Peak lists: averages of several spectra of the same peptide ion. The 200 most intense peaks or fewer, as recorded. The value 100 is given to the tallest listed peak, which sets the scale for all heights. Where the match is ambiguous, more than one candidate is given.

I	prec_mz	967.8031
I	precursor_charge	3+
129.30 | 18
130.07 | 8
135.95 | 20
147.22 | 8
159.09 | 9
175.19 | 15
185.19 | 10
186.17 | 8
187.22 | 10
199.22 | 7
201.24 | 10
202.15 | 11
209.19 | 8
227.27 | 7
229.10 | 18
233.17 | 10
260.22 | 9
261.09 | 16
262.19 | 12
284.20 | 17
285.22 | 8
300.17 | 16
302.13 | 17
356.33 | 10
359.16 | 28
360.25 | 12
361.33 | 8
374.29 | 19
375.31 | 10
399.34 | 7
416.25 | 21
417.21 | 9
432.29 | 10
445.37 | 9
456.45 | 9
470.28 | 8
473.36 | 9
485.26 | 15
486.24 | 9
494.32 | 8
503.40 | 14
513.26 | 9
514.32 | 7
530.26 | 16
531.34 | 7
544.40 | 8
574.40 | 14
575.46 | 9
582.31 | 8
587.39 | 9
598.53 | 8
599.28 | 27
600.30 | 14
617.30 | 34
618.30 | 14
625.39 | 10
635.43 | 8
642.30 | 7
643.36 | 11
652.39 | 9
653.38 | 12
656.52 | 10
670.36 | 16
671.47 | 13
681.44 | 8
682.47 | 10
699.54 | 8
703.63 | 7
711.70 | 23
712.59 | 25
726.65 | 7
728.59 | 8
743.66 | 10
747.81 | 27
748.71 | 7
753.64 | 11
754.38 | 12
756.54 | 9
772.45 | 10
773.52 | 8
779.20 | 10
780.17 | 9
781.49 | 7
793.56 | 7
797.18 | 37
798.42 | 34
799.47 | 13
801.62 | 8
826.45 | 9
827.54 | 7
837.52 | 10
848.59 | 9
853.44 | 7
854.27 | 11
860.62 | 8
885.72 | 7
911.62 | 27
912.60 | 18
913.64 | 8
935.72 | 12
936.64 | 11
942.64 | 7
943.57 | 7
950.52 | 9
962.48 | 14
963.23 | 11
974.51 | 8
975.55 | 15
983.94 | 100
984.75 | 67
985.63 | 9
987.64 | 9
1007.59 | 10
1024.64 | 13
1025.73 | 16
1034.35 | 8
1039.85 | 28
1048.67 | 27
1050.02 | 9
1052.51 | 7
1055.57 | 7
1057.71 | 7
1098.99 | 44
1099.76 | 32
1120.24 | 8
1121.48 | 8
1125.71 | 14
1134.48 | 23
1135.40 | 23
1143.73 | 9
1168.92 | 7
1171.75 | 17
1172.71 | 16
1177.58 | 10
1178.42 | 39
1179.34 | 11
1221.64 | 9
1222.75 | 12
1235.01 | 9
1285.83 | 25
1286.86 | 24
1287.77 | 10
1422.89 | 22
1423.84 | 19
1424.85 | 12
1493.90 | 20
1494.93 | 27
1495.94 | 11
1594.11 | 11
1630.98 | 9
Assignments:
| m/z | ion |
|---|---|
| 175.19 | y1 |
| 361.33 | y3 |
| 432.29 | y4 |
| 503.40 | y5 |
| 574.40 | y6 |
| 356.33 | y7++ |
| 911.62 | y9 |
| 1024.64 | y10 |
| 1171.75 | y11 |
| 1286.86 | y12 |
| 1423.84 | y13 |
| 1494.93 | y14 |
| 797.18 | y15++ |
| 854.27 | y16++ |
| 935.72 | y17++ |
| 983.94 | y18++ |
| 1048.67 | y19++ |
| 699.54 | y19+++ |
| 1098.99 | y20++ |
| 1178.42 | y22++ |
| 885.72 | y26+++ |
| 1052.51 | b20++ |
| 781.49 | y8-NH3 |
| 530.26 | b6-NH3 |
| 617.30 | b7-NH3 |
| 1177.58 | b12-H2O |
| 531.34 | b6-NH3 isotope |
| 618.30 | b7-NH3 isotope |
| 912.60 | y9 isotope |
| 1172.71 | y11 isotope |
| 1287.77 | y12 isotope |
| 1424.85 | y13 isotope |
| 1495.94 | y14 isotope |
Call: C[+57.0215]SAGGNSATEPYIVAHN[+0.9840]FLLSHAAAVSR
ID confidence: confident, 98%
Other candidates: -
Modified residues: carbamidomethylation on C1 and deamidation on N17
Chemical formula: C125H193N37O41S
Monoisotopic mass: 2900.3875 Da
Share of listed intensity explained: 31%

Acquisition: Origin (species): Zea mays. Which fragmentation method? HCD. Fragment masses are of low resolution, good to about 0.5 m/z.